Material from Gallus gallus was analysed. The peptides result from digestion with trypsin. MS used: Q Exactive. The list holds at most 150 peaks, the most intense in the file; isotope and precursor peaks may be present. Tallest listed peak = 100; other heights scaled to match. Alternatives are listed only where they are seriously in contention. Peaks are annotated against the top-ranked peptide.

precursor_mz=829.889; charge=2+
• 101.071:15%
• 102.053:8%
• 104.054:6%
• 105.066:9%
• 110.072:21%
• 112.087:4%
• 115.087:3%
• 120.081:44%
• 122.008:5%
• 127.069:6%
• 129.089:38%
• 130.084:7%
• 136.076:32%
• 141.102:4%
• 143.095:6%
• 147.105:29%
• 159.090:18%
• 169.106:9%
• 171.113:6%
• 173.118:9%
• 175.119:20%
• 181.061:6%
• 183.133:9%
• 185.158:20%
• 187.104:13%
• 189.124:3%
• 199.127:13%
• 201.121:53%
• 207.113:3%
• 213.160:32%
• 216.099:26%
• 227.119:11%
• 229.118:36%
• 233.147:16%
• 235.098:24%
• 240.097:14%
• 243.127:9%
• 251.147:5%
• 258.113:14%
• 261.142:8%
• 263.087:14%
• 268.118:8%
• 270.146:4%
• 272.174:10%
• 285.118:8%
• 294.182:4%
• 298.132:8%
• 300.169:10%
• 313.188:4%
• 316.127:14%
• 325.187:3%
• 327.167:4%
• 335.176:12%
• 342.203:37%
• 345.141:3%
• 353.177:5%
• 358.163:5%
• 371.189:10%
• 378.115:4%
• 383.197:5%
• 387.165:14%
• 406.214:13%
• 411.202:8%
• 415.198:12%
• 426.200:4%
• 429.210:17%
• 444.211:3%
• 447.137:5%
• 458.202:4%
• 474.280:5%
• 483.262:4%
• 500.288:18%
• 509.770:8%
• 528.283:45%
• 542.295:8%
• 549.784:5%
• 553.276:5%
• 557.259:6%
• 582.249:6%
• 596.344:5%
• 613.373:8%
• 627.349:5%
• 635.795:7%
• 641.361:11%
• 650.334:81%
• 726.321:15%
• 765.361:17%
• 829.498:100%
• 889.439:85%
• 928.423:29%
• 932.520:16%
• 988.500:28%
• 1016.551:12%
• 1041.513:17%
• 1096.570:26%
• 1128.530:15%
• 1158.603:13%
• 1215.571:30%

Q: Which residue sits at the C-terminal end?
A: The residue is lysine (K).

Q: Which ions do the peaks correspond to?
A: 335.176: y3 +GMK, 406.214: y4 +A, 553.276: y5 +F, 650.334: y6 +P, 765.361: y7 +D, 928.423: y8 +Y, 1041.513: y9 +I, 1128.530: y10 +S, 1215.571: y11 +S, 229.118: b2 +DL, 444.211: b4 +SQ, 130.084: y1-NH3, 426.200: b4-H2O, 201.121: a2, 101.071: immonium Q, 104.054: immonium M, 120.081: immonium F, 136.076: immonium Y

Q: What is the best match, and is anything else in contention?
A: DLSQSSIYDPFAGMK
Chance of being right: 99%

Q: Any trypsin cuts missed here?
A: Missed cleavages: none.

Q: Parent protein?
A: Phosphoinositide 3-kinase adapter protein 1 (PIK3AP1, Q9DDT2), residues 584 to 598.

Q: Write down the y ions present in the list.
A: y3, y4, y5, y6, y7, y8, y9, y10 and y11.